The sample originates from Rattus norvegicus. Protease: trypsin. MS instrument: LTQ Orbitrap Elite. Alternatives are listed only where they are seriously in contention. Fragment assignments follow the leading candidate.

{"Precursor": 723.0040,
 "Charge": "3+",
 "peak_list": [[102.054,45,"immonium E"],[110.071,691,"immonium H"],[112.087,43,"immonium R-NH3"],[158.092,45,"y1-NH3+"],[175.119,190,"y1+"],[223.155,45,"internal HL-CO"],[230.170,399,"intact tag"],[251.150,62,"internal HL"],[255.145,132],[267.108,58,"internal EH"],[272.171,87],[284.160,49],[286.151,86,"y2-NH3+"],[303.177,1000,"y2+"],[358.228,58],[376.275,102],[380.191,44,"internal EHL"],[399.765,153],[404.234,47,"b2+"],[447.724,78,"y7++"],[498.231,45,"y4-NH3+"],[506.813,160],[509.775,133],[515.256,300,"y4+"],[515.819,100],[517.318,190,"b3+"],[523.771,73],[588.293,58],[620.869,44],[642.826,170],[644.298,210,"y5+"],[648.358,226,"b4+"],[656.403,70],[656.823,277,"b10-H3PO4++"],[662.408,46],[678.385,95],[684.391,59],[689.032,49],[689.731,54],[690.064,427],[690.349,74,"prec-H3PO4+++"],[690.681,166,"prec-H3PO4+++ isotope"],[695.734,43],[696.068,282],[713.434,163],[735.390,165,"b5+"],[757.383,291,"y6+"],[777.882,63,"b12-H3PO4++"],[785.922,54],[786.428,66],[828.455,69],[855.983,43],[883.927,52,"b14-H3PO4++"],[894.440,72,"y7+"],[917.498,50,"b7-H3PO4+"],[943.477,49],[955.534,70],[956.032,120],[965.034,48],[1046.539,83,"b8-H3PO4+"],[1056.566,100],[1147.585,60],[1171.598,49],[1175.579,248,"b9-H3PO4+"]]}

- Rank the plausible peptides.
  [TMT6plex]-SSLMSLS[Phospho]EEHLEPDQR (95%)

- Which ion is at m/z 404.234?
  It is b2+ at m/z 404.234: the first 2 residues (SS), charge 1+.

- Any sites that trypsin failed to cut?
  Missed cleavages: none.

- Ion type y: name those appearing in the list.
  y1, y2, y4, y5, y6 and y7.